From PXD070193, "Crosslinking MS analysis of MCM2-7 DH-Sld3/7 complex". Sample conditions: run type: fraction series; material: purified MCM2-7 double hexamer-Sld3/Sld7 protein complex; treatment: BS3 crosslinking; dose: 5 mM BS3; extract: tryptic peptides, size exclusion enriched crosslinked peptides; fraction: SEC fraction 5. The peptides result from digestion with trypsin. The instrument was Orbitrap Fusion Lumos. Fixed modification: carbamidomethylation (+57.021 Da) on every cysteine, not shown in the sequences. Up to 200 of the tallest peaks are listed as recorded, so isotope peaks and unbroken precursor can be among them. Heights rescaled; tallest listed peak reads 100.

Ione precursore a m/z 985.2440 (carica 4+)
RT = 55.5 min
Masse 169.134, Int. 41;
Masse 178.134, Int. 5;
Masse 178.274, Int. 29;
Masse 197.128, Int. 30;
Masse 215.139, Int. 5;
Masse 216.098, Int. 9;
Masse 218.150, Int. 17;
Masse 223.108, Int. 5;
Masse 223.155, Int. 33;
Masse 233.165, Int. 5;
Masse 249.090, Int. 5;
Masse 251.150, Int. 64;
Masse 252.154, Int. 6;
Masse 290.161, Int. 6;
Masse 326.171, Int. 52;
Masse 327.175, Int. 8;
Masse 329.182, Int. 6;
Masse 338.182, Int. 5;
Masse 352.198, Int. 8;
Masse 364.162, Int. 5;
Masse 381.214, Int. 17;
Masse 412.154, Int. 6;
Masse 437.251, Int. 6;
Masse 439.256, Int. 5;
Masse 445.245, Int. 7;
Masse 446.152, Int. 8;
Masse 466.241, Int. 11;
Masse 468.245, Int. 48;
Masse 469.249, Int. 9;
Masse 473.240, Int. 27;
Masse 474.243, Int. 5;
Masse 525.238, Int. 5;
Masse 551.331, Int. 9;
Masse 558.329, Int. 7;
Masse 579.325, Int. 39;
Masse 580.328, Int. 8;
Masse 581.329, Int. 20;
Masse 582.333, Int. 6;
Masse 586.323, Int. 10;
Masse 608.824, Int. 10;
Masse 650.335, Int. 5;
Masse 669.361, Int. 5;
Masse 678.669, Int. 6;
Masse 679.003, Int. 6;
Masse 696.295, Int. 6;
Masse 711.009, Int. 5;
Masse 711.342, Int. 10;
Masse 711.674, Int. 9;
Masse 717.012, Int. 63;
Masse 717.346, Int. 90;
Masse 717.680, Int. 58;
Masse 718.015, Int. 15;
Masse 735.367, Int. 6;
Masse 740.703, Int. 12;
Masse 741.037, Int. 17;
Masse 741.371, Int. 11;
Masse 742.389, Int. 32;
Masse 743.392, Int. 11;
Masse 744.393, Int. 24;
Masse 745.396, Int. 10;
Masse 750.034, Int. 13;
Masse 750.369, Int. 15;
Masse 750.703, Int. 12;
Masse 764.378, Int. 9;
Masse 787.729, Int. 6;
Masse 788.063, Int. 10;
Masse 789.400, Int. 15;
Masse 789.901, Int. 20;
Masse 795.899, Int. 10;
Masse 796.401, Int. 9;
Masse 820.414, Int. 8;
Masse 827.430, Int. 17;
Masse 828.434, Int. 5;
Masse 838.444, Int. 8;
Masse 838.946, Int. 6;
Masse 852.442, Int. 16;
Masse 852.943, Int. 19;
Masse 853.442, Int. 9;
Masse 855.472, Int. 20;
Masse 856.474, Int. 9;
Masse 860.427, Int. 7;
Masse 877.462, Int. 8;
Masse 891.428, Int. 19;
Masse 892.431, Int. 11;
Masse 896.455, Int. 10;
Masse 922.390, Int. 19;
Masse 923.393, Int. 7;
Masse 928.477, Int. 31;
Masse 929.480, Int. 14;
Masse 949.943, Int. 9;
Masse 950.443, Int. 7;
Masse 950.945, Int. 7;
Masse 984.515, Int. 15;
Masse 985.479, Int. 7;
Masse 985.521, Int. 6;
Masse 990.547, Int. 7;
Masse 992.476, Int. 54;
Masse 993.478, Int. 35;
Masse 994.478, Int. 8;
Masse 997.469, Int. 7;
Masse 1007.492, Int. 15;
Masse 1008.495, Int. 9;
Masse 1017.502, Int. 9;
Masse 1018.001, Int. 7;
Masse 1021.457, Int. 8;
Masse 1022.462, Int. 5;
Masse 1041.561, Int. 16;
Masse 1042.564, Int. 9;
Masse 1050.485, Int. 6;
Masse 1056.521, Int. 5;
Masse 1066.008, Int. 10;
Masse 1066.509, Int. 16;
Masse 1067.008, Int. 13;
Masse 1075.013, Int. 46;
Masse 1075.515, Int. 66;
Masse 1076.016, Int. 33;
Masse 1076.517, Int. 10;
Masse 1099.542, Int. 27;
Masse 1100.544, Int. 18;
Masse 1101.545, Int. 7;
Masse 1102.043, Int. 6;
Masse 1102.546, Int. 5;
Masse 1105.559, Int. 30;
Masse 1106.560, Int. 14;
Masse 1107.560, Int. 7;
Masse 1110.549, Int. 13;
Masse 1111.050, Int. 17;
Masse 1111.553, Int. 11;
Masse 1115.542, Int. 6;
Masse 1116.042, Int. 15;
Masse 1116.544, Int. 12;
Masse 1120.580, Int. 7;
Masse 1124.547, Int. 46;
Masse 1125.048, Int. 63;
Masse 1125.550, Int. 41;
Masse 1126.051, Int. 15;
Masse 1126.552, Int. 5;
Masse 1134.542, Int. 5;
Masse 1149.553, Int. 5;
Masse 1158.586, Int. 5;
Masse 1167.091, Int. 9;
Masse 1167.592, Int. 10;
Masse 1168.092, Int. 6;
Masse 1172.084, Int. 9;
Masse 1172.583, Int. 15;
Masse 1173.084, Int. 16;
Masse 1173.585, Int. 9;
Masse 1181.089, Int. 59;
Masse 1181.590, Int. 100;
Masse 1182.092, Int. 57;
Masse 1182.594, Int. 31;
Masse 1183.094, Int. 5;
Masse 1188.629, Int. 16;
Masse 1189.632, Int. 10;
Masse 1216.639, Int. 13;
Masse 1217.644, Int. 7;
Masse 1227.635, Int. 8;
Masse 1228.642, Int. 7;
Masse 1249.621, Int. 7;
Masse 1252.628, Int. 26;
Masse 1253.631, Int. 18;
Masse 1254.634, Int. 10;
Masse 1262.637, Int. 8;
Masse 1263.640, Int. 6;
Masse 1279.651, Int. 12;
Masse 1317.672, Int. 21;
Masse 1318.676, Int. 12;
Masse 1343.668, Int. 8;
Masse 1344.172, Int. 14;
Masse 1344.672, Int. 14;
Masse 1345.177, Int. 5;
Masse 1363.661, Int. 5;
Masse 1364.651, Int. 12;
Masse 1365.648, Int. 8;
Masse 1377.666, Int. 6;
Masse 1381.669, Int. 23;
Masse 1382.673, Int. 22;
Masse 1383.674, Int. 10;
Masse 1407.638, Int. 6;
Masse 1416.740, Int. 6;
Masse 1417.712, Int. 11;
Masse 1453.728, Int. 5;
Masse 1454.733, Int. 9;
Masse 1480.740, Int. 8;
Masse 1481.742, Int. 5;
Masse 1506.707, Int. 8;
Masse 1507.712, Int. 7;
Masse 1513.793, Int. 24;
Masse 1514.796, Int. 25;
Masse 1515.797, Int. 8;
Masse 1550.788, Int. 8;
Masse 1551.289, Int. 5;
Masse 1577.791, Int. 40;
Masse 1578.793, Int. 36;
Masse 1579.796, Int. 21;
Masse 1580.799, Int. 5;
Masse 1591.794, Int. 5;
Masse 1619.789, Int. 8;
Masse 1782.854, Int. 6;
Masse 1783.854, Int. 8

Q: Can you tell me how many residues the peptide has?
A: Peptide length = 33 residues.

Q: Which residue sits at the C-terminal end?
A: Lysine (K).

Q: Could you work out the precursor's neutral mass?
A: The m/z less the proton mass (1.00728), all multiplied by 4, is 3936.947 Da.

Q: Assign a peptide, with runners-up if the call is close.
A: HLTNLYLEDKPEHISQDDVLPVEFLTM[Oxidation]YISYAK
Estimated confidence: confident, 99%

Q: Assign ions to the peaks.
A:
ion	m/z
int(PV-CO)	169.134
int(PV)	197.128
int(LT)	215.139
int(TN)	216.098
y(2)	218.150
a(2)	223.155
int(TM[Oxidation])	249.090
b(2)	251.150
b(2) M+1	252.154
int(PVE)	326.171
int(PVE) M+1	327.175
int(LTN)	329.182
int(HIS)	338.182
b(3)	352.198
int(PEH)	364.162
y(3)	381.214
int(TM[Oxidation]Y)	412.154
int(LPVE)	439.256
int(SQDD)	446.152
b(4)	466.241
y(4)	468.245
y(4) M+1	469.249
int(PVEF)	473.240
int(PVEF) M+1	474.243
int(LTM[Oxidation]Y)	525.238
a(5)	551.331
b(5)	579.325
b(5) M+1	580.328
y(5)	581.329
y(5) M+1	582.333
int(PVEFL)	586.323
b(17)+++	678.669
b(17)+++ M+1	679.003
b(18)+++	717.012
b(18)+++ M+1	717.346
b(18)+++ M+2	717.680
b(18)+++ M+3	718.015
b(6)	742.389
b(6) M+1	743.392
y(6)	744.393
y(6) M+1	745.396
b(19)+++	750.034
b(19)+++ M+1	750.369
b(19)+++ M+2	750.703
b(20)+++	787.729
b(20)+++ M+1	788.063
y(13)++	789.400
y(13)++ M+1	789.901
b(13)++	795.899
b(13)++ M+1	796.401
y(7)-CH4SO	827.430
y(7)-CH4SO M+1	828.434
b(7)-NH3	838.444
b(14)++	852.442
b(14)++ M+1	852.943
b(14)++ M+2	853.442
b(7)	855.472
b(7) M+1	856.474
y(7)	891.428
y(7) M+1	892.431
y(8)-CH4SO	928.477
y(8)-CH4SO M+1	929.480
y(8)	992.476
y(8) M+1	993.478
y(8) M+2	994.478
b(17)++	1017.502
b(17)++ M+1	1018.001
y(9)-CH4SO	1041.561
y(9)-CH4SO M+1	1042.564
b(18)-H2O++	1066.008
b(18)-NH3++	1066.509
b(18)-NH3++ M+1	1067.008
b(18)++	1075.013
b(18)++ M+1	1075.515
b(18)++ M+2	1076.016
b(18)++ M+3	1076.517
b(9)	1099.542
b(9) M+1	1100.544
b(9) M+2	1101.545
b(9) M+3	1102.546
y(9)	1105.559
y(9) M+1	1106.560
y(9) M+2	1107.560
b(19)-H2O++	1115.542
b(19)-NH3++	1116.042
b(19)-NH3++ M+1	1116.544
b(19)++	1124.547
b(19)++ M+1	1125.048
b(19)++ M+2	1125.550
b(19)++ M+3	1126.051
b(20)-H2O++	1172.084
b(20)-NH3++	1172.583
b(20)-NH3++ M+1	1173.084
b(20)-NH3++ M+2	1173.585
b(20)++	1181.089
b(20)++ M+1	1181.590
b(20)++ M+2	1182.092
b(20)++ M+3	1182.594
y(10)-CH4SO	1188.629
y(10)-CH4SO M+1	1189.632
b(10)	1227.635
b(10) M+1	1228.642
y(10)	1252.628
y(10) M+1	1253.631
y(10) M+2	1254.634
y(11)-CH4SO	1317.672
y(11)-CH4SO M+1	1318.676
b(23)++	1343.668
b(23)++ M+1	1344.172
b(23)++ M+2	1344.672
b(23)++ M+3	1345.177
y(11)-H2O	1363.661
y(11)-NH3	1364.651
y(11)-NH3 M+1	1365.648
y(11)	1381.669
y(11) M+1	1382.673
y(11) M+2	1383.674
y(12)-CH4SO	1416.740
b(12)	1453.728
b(12) M+1	1454.733
y(12)	1480.740
y(12) M+1	1481.742
y(13)-CH4SO	1513.793
y(13)-CH4SO M+1	1514.796
y(13)-CH4SO M+2	1515.797
y(13)	1577.791
y(13) M+1	1578.793
y(13) M+2	1579.796
y(13) M+3	1580.799

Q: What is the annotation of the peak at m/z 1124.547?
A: It is b(19)++ at m/z 1124.547: the first 19 residues (HLTNLYLEDKPEHISQDDV), charge 2+.